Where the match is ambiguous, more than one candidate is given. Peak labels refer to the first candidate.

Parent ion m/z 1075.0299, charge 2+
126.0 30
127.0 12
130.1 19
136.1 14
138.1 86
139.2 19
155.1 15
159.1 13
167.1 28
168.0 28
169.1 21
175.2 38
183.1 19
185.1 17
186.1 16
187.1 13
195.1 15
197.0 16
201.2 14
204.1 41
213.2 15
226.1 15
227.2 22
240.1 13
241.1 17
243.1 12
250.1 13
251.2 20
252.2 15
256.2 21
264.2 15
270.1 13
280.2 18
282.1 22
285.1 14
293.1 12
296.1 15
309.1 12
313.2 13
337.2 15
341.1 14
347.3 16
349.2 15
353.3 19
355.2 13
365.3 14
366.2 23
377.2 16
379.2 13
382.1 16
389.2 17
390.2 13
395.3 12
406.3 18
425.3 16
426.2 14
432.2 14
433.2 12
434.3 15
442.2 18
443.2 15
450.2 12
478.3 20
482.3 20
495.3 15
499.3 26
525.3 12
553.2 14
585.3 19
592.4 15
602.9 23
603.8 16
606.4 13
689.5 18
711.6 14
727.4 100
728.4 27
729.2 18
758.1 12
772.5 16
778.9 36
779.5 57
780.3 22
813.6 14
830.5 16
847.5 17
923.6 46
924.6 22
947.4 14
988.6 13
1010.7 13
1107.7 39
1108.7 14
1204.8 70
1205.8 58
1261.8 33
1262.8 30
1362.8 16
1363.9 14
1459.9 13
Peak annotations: 175.2 y1, 442.2 y4, 499.3 y5, 727.4 y7, 923.6 y9, 1010.7 y10, 1107.7 y11, 1204.8 y12, 1261.8 y13, 1362.8 y14, 1459.9 y15, 778.9 y16 2+, 159.1 b2, 313.2 b4, 425.3 y4-NH3, 482.3 y5-NH3, 495.3 b6-H3PO4, 592.4 b7-H3PO4, 689.5 b8-H3PO4, 847.5 b10-H3PO4, 728.4 y7 iso1, 924.6 y9 iso1, 1108.7 y11 iso1, 1205.8 y12 iso1, 1262.8 y13 iso1, 1363.9 y14 iso1
First choice: ASGPLS(+79.97)PPTGPPSPVPMGPAVR (near certain)
Monoisotopic mass: 2148.0439 Da
Mass error: +0.6 ppm
Matched intensity: 36%
Bonds covered: 14 of 21
Protein match: Tuberin (Tsc2, Q61037)
Location: 659-680
Organism: Mus musculus

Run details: The sample was prepared from Mus musculus. The mass spectrometer used for acquisition was Orbitrap Fusion Lumos. The fragment scans are low resolution (about ±0.5 m/z).